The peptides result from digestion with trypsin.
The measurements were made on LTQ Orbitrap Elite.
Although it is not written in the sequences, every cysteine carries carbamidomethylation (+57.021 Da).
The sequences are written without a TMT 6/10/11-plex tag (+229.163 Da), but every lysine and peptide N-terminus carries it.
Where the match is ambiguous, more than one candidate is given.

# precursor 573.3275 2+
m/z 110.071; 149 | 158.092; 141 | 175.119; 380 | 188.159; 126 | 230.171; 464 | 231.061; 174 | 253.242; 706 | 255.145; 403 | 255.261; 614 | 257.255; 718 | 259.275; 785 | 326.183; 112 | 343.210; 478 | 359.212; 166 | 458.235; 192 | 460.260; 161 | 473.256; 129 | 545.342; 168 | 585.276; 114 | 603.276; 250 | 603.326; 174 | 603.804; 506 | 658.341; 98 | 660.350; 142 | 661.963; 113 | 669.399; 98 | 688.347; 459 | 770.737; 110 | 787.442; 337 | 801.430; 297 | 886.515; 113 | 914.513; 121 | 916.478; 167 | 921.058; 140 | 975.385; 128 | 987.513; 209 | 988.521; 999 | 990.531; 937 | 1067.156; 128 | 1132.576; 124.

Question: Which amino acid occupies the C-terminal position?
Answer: Arginine (R).

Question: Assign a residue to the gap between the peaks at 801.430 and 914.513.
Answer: The gap amounts to 113.083; the matching residue is leucine or isoleucine (L/I) at residue mass 113.084.

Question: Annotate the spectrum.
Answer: 158.092 -> y1-NH3; 175.119 -> y1; 230.171 -> intact tag; 359.212 -> b1; 473.256 -> b2; 545.342 -> y5; 660.350 -> a4; 688.347 -> b4; 787.442 -> y7; 801.430 -> b5; 886.515 -> a6; 914.513 -> b6

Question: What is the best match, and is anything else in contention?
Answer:
1. ENQSILGR [99%]